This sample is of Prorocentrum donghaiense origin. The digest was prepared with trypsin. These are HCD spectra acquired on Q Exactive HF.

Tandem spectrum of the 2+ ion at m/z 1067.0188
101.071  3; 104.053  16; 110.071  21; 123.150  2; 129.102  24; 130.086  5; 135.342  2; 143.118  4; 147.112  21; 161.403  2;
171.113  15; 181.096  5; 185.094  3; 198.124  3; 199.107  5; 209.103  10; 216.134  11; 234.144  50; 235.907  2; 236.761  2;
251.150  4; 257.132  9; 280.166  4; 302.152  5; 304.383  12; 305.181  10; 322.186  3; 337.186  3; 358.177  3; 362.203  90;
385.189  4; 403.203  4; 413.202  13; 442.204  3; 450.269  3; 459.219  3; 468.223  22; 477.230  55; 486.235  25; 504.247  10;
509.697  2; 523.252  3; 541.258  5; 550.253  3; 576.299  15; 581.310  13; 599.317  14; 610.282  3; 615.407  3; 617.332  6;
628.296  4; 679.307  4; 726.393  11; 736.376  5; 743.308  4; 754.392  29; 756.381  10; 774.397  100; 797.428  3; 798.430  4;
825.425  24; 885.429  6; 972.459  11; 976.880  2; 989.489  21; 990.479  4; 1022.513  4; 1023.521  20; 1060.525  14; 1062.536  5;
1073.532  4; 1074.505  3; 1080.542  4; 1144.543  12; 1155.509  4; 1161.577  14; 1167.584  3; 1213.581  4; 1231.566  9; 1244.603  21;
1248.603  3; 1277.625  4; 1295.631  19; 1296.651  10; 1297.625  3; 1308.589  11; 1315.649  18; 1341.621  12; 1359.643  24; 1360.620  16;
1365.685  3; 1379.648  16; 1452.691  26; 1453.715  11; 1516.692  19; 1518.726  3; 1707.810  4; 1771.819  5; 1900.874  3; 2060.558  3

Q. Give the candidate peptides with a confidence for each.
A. GLMTTIHAM(+15.99)TASQPTVDGASK (prob. 0.99)

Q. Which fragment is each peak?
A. 101.07 (imm Q), 104.05 (imm M), 110.07 (imm H), 129.10 (y1-H2O+), 130.09 (y1-NH3+), 143.12 (a2+), 147.11 (y1+), 171.11 (b2+), 181.10 (PT-H2O internal), 199.11 (PT internal), 209.10 (HA internal), 216.13 (y2-H2O+), 234.14 (y2+), 251.15 (IH internal), 302.15 (b3+), 305.18 (y3+), 322.19 (IHA internal), 362.20 (y4+), 385.19 (b4-H2O+), 403.20 (b4+), 413.20 (PTVD internal), 459.22 (y5-H2O+), 477.23 (y5+), 486.24 (b5-H2O+), 504.25 (b5+), 541.26 (PTVDGA internal), 576.30 (y6+), 599.32 (b6-H2O+), 617.33 (b6+), 726.39 (a7+), 736.38 (b7-H2O+), 754.39 (b7+), 756.38 (y8-H2O+), 774.40 (y8+), 797.43 (a8+), 825.43 (b8+), 885.43 (y9-NH3+), 972.46 (b9+), 989.49 (y10+), 1060.53 (y11+), 1080.54 (b11-CH4SO+), 1144.54 (b11+), 1161.58 (y12+), 1167.58 (b12-CH4SO+), 1213.58 (b12-H2O+), 1231.57 (b12+), 1244.60 (y13-CH4SO+), 1295.63 (b13-CH4SO+), 1308.59 (y13+), 1315.65 (y14-CH4SO+), 1341.62 (b13-H2O+), 1359.64 (b13+), 1379.65 (y14+), 1516.69 (y15+), 1771.82 (b17+)

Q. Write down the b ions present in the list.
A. b2, b3, b4, b5, b6, b7, b8, b9, b11, b12, b13 and b17.

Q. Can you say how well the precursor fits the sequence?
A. Error in ppm: -0.5 (calculated m/z 1067.0194).

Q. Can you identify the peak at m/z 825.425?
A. The peak at m/z 825.425 belongs to b8+, i.e. the first 8 residues (GLMTTIHA), charge 1+.

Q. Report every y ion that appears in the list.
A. y1, y2, y3, y4, y5, y6, y8, y10, y11, y12, y13, y14 and y15.